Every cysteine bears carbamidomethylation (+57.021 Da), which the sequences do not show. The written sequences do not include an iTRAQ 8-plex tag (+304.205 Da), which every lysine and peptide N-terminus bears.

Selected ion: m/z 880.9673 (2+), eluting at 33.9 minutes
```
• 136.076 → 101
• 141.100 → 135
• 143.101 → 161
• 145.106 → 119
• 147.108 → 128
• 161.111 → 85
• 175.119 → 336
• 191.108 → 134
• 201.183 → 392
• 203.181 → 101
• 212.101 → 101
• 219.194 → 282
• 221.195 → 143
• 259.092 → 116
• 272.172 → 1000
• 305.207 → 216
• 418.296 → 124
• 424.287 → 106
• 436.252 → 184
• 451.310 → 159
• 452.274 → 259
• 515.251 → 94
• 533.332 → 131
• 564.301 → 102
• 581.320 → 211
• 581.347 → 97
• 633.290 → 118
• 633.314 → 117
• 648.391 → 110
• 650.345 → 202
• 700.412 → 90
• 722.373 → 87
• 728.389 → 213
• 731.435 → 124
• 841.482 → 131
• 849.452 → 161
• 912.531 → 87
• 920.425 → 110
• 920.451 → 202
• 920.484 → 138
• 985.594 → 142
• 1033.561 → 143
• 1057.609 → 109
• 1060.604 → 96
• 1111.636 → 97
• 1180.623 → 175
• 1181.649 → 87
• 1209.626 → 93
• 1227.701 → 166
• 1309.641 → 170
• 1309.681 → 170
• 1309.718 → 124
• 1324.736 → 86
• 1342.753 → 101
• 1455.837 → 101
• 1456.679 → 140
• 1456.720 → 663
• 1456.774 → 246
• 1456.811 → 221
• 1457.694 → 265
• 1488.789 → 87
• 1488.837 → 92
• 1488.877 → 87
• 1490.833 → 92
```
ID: FEFIAQAPNYTR
Confidence in the match: firm, 99%
Alternatives: -
Formula: C75[13C]7H121N20[15N]O22
Monoisotopic mass: 1759.9200 Da
Mass error: +0.0 ppm
Matched intensity: 21%
Bonds covered: 6 of 11
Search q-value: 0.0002
Protein match: PsbP C-terminal domain-containing protein (Ahy_A04g017221, A0A445DAB3)
Protein positions: 186-197
Protein's organism: Arachis hypogaea
Precursor neutral mass: 1759.920 Da
Fragment annotation: 136.076 [Imm-Y], 175.119 [y(1)], 424.287 [a(1)], 452.274 [b(1)], 581.320 [b(2)], 633.290 [y(5)-NH3], 728.389 [b(3)], 841.482 [b(4)], 912.531 [b(5)], 920.451 [y(8)], 1033.561 [y(9)], 1180.623 [y(10)], 1309.641 [y(11)]

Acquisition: Sample origin: Arachis hypogaea. Recorded for this sample: run type: fraction series; material: shell; extract: high-pH reversed-phase peptide fraction; itraq channels: mixed treatment conditions. The proteins were cleaved with trypsin. Spectra from TripleTOF 5600.